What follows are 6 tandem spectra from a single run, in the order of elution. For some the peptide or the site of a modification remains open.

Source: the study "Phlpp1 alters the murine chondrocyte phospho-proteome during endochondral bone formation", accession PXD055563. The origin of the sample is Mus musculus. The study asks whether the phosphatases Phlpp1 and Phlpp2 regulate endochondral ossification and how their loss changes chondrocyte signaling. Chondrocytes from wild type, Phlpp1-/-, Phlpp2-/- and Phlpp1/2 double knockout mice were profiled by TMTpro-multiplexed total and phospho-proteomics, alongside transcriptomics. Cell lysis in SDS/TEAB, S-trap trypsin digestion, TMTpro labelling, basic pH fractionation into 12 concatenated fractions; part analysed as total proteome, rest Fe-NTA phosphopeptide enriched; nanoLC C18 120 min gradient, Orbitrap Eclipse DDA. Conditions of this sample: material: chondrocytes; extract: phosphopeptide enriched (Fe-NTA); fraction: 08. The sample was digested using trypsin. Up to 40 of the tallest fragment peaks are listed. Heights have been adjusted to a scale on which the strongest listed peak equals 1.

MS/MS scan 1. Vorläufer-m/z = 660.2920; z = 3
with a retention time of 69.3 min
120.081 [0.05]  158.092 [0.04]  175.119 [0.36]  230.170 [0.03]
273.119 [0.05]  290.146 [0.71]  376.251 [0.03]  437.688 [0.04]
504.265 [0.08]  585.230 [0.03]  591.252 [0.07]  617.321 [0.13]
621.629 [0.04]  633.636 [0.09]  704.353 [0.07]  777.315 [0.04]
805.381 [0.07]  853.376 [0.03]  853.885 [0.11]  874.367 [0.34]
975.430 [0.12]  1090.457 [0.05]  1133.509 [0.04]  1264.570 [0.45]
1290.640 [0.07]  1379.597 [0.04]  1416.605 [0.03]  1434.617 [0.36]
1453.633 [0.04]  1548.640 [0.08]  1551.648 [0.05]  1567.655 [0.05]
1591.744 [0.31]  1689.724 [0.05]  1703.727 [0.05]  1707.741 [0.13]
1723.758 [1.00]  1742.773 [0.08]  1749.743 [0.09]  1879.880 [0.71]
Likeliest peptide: [TMTpro]-AGS[Phospho]DSFRPGEWDDR (good, 95%)
Marked peaks:
120.081 [0.05] [immonium F]  158.092 [0.04] [y1-NH3]  175.119 [0.36] [y1]  230.170 [0.03] [n/a]
273.119 [0.05] [y2-NH3]  290.146 [0.71] [y2]  376.251 [0.03] [b1]  437.688 [0.04] [y7 2+]
504.265 [0.08] [b7-H3PO4 2+]  585.230 [0.03] [PGEWD internal]  591.252 [0.07] [y4]  617.321 [0.13] [b4-H3PO4]
621.629 [0.04] [n/a]  633.636 [0.09] [n/a]  704.353 [0.07] [b5-H3PO4]  777.315 [0.04] [y6]
805.381 [0.07] [n/a]  853.376 [0.03] [n/a]  853.885 [0.11] [b13-H3PO4 2+]  874.367 [0.34] [y7]
975.430 [0.12] [n/a]  1090.457 [0.05] [n/a]  1133.509 [0.04] [n/a]  1264.570 [0.45] [y10]
1290.640 [0.07] [b10-H3PO4]  1379.597 [0.04] [y11]  1416.605 [0.03] [n/a]  1434.617 [0.36] [n/a]
1453.633 [0.04] [n/a]  1548.640 [0.08] [n/a]  1551.648 [0.05] [n/a]  1567.655 [0.05] [n/a]
1591.744 [0.31] [b12-H3PO4]  1689.724 [0.05] [b12]  1703.727 [0.05] [n/a]  1707.741 [0.13] [n/a]
1723.758 [1.00] [n/a]  1742.773 [0.08] [n/a]  1749.743 [0.09] [n/a]  1879.880 [0.71] [n/a]

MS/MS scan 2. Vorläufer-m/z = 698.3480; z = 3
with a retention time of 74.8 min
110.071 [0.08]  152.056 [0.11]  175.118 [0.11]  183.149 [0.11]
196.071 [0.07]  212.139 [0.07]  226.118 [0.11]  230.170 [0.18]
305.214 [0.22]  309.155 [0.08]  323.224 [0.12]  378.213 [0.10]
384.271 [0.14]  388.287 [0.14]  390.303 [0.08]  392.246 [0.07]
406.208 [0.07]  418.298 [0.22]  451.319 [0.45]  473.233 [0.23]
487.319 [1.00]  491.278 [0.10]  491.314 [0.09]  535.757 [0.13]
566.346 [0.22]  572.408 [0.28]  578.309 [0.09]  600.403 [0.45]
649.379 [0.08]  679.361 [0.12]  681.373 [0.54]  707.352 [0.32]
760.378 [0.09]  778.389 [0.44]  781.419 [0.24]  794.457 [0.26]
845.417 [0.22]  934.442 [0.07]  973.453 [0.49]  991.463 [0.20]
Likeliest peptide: [TMTpro]-ADSEASS[Phospho]GPLLDDK[TMTpro] (fair, 70%) or [TMTpro]-ADSEAS[Phospho]SGPLLDDK[TMTpro] (speculative, 30%)
Positional isomers that this scan does not fully resolve.
Marked peaks, taking the likeliest candidate:
110.071 [0.08] [n/a]  152.056 [0.11] [n/a]  175.118 [0.11] [n/a]  183.149 [0.11] [n/a]
196.071 [0.07] [n/a]  212.139 [0.07] [n/a]  226.118 [0.11] [n/a]  230.170 [0.18] [n/a]
305.214 [0.22] [whole tag]  309.155 [0.08] [n/a]  323.224 [0.12] [n/a]  378.213 [0.10] [n/a]
384.271 [0.14] [n/a]  388.287 [0.14] [n/a]  390.303 [0.08] [n/a]  392.246 [0.07] [n/a]
406.208 [0.07] [n/a]  418.298 [0.22] [n/a]  451.319 [0.45] [y1]  473.233 [0.23] [n/a]
487.319 [1.00] [n/a]  491.278 [0.10] [b2]  491.314 [0.09] [n/a]  535.757 [0.13] [n/a]
566.346 [0.22] [y2]  572.408 [0.28] [n/a]  578.309 [0.09] [b3]  600.403 [0.45] [n/a]
649.379 [0.08] [n/a]  679.361 [0.12] [a4]  681.373 [0.54] [y3]  707.352 [0.32] [b4]
760.378 [0.09] [b5-H2O]  778.389 [0.44] [b5]  781.419 [0.24] [n/a]  794.457 [0.26] [y4]
845.417 [0.22] [n/a]  934.442 [0.07] [b7-H3PO4]  973.453 [0.49] [n/a]  991.463 [0.20] [b8-H3PO4]

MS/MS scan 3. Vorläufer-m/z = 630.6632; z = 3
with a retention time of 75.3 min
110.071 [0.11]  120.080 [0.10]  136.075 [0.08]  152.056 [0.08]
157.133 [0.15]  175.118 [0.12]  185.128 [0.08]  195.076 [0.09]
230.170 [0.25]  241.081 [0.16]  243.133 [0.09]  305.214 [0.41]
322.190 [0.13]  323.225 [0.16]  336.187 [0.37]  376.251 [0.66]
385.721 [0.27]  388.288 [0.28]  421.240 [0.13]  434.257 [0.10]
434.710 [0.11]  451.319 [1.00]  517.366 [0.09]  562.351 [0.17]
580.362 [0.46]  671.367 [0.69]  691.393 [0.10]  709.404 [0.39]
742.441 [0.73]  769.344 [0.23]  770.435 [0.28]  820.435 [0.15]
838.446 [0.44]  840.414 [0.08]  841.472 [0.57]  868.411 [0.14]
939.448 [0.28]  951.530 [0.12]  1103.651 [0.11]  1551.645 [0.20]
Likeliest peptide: [TMTpro]-APS[Phospho]EVAIEEEK[TMTpro] (firm, 99%)
Marked peaks:
110.071 [0.11] [n/a]  120.080 [0.10] [n/a]  136.075 [0.08] [n/a]  152.056 [0.08] [n/a]
157.133 [0.15] [AI-CO internal]  175.118 [0.12] [n/a]  185.128 [0.08] [AI internal]  195.076 [0.09] [n/a]
230.170 [0.25] [n/a]  241.081 [0.16] [n/a]  243.133 [0.09] [IE internal]  305.214 [0.41] [whole tag]
322.190 [0.13] [n/a]  323.225 [0.16] [n/a]  336.187 [0.37] [n/a]  376.251 [0.66] [b1]
385.721 [0.27] [n/a]  388.288 [0.28] [n/a]  421.240 [0.13] [n/a]  434.257 [0.10] [n/a]
434.710 [0.11] [n/a]  451.319 [1.00] [y1]  517.366 [0.09] [n/a]  562.351 [0.17] [y2-H2O]
580.362 [0.46] [y2]  671.367 [0.69] [b4-H3PO4]  691.393 [0.10] [y3-H2O]  709.404 [0.39] [y3]
742.441 [0.73] [n/a]  769.344 [0.23] [b4]  770.435 [0.28] [b5-H3PO4]  820.435 [0.15] [y4-H2O]
838.446 [0.44] [y4]  840.414 [0.08] [a5]  841.472 [0.57] [b6-H3PO4]  868.411 [0.14] [b5]
939.448 [0.28] [b6]  951.530 [0.12] [y5]  1103.651 [0.11] [n/a]  1551.645 [0.20] [n/a]

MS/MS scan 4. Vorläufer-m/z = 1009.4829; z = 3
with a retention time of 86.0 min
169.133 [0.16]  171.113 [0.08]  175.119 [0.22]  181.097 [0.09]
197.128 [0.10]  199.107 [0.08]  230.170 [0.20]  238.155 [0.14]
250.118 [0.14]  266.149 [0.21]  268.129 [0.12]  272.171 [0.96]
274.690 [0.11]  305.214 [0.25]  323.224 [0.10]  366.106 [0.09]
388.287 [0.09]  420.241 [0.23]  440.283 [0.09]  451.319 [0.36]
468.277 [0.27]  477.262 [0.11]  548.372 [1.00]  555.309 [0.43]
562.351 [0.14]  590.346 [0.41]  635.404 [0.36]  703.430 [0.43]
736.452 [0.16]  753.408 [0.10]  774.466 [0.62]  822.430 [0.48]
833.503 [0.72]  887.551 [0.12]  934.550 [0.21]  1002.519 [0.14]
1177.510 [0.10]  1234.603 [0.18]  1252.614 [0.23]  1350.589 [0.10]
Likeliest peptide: [TMTpro]-YSPTS[Phospho]PTYS[Phospho]PTSPVYTPTSPK[TMTpro] (tentative, 60%) or [TMTpro]-YSPTS[Phospho]PTYSPTS[Phospho]PVYTPTSPK[TMTpro] (speculative, 15%) or [TMTpro]-YSPTS[Phospho]PT[Phospho]YSPTSPVYTPTSPK[TMTpro] (speculative, 10%) or [TMTpro]-YSPTS[Phospho]PTY[Phospho]SPTSPVYTPTSPK[TMTpro] (speculative, 5%)
Positional isomers that this scan does not fully resolve.
Marked peaks, taking the likeliest candidate:
169.133 [0.16] [PV-CO internal]  171.113 [0.08] [PT-CO internal]  175.119 [0.22] [n/a]  181.097 [0.09] [PT-H2O internal]
197.128 [0.10] [PV internal]  199.107 [0.08] [PT internal]  230.170 [0.20] [n/a]  238.155 [0.14] [n/a]
250.118 [0.14] [n/a]  266.149 [0.21] [n/a]  268.129 [0.12] [n/a]  272.171 [0.96] [n/a]
274.690 [0.11] [y2 2+]  305.214 [0.25] [whole tag]  323.224 [0.10] [n/a]  366.106 [0.09] [PTS[Phospho] internal]
388.287 [0.09] [n/a]  420.241 [0.23] [n/a]  440.283 [0.09] [a1]  451.319 [0.36] [y1]
468.277 [0.27] [b1]  477.262 [0.11] [n/a]  548.372 [1.00] [y2]  555.309 [0.43] [b2]
562.351 [0.14] [n/a]  590.346 [0.41] [n/a]  635.404 [0.36] [y3]  703.430 [0.43] [n/a]
736.452 [0.16] [y4]  753.408 [0.10] [b4]  774.466 [0.62] [n/a]  822.430 [0.48] [b5-H3PO4]
833.503 [0.72] [y5]  887.551 [0.12] [n/a]  934.550 [0.21] [y6]  1002.519 [0.14] [n/a]
1177.510 [0.10] [n/a]  1234.603 [0.18] [n/a]  1252.614 [0.23] [n/a]  1350.589 [0.10] [b9-H3PO4]

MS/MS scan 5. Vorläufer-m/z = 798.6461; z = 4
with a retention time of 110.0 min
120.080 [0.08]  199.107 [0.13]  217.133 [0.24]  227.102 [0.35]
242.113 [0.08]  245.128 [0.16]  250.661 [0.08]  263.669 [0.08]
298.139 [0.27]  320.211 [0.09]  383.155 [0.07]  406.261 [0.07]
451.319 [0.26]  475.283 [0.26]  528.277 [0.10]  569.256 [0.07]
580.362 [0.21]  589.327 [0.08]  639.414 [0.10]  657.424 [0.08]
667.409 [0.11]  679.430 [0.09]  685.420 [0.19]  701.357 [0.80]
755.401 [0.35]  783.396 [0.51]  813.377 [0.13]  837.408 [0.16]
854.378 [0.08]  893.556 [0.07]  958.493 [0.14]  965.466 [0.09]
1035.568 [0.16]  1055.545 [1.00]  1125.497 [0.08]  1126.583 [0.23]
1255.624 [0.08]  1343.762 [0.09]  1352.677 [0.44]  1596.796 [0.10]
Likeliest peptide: [TMTpro]-TS[Phospho]PIPESSPAPFPFPEAPGSLPSSSAPR (good, 90%)
Marked peaks:
120.080 [0.08] [immonium F]  199.107 [0.13] [PE-CO internal]  217.133 [0.24] [PF-CO internal]  227.102 [0.35] [PE internal]
242.113 [0.08] [PGS internal]  245.128 [0.16] [PF internal]  250.661 [0.08] [n/a]  263.669 [0.08] [n/a]
298.139 [0.27] [PEA internal]  320.211 [0.09] [n/a]  383.155 [0.07] [n/a]  406.261 [0.07] [b1]
451.319 [0.26] [n/a]  475.283 [0.26] [b2-H3PO4]  528.277 [0.10] [y11 2+]  569.256 [0.07] [PESSPA internal]
580.362 [0.21] [n/a]  589.327 [0.08] [n/a]  639.414 [0.10] [n/a]  657.424 [0.08] [n/a]
667.409 [0.11] [n/a]  679.430 [0.09] [n/a]  685.420 [0.19] [b4-H3PO4]  701.357 [0.80] [y7]
755.401 [0.35] [a4]  783.396 [0.51] [b4]  813.377 [0.13] [n/a]  837.408 [0.16] [n/a]
854.378 [0.08] [n/a]  893.556 [0.07] [n/a]  958.493 [0.14] [y10]  965.466 [0.09] [n/a]
1035.568 [0.16] [n/a]  1055.545 [1.00] [y11]  1125.497 [0.08] [n/a]  1126.583 [0.23] [y12]
1255.624 [0.08] [y13]  1343.762 [0.09] [n/a]  1352.677 [0.44] [y14]  1596.796 [0.10] [y16]

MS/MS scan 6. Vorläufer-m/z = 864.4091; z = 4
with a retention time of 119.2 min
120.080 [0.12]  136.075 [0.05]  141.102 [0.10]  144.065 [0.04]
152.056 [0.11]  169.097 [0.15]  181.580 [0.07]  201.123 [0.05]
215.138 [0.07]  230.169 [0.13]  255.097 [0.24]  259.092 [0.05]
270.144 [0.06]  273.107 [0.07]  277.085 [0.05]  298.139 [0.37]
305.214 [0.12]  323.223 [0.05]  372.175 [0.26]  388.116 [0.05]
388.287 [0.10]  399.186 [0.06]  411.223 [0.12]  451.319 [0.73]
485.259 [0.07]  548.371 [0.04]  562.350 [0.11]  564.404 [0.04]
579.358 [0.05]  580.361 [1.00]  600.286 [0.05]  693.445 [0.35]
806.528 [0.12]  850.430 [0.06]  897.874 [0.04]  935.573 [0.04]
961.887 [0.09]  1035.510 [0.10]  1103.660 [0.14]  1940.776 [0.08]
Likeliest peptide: [Acetyl]-TEVLDLHGQDS[Phospho]DGGSEEM[Oxidation]VLTPAELIEK[TMTpro] (speculative, 35%) or [Acetyl]-TEVLDLHGQDSDGGSEEM[Oxidation]VLT[Phospho]PAELIEK[TMTpro] (speculative, 35%) or [Acetyl]-TEVLDLHGQDSDGGS[Phospho]EEM[Oxidation]VLTPAELIEK[TMTpro] (speculative, 30%)
Positional isomers that this scan does not fully resolve.
Marked peaks, taking the likeliest candidate:
120.080 [0.12] [n/a]  136.075 [0.05] [n/a]  141.102 [0.10] [PA-CO internal]  144.065 [0.04] [b1]
152.056 [0.11] [n/a]  169.097 [0.15] [PA internal]  181.580 [0.07] [n/a]  201.123 [0.05] [n/a]
215.138 [0.07] [LT internal]  230.169 [0.13] [n/a]  255.097 [0.24] [b2-H2O]  259.092 [0.05] [EE internal]
270.144 [0.06] [TPA internal]  273.107 [0.07] [b2]  277.085 [0.05] [EM[Oxidation] internal]  298.139 [0.37] [PAE internal]
305.214 [0.12] [whole tag]  323.223 [0.05] [n/a]  372.175 [0.26] [b3]  388.116 [0.05] [n/a]
388.287 [0.10] [n/a]  399.186 [0.06] [TPAE internal]  411.223 [0.12] [PAEL internal]  451.319 [0.73] [y1]
485.259 [0.07] [b4]  548.371 [0.04] [n/a]  562.350 [0.11] [y2-H2O]  564.404 [0.04] [n/a]
579.358 [0.05] [n/a]  580.361 [1.00] [y2]  600.286 [0.05] [b5]  693.445 [0.35] [y3]
806.528 [0.12] [y4]  850.430 [0.06] [b7]  897.874 [0.04] [n/a]  935.573 [0.04] [y5]
961.887 [0.09] [n/a]  1035.510 [0.10] [b9]  1103.660 [0.14] [y7]  1940.776 [0.08] [b18-H3PO4]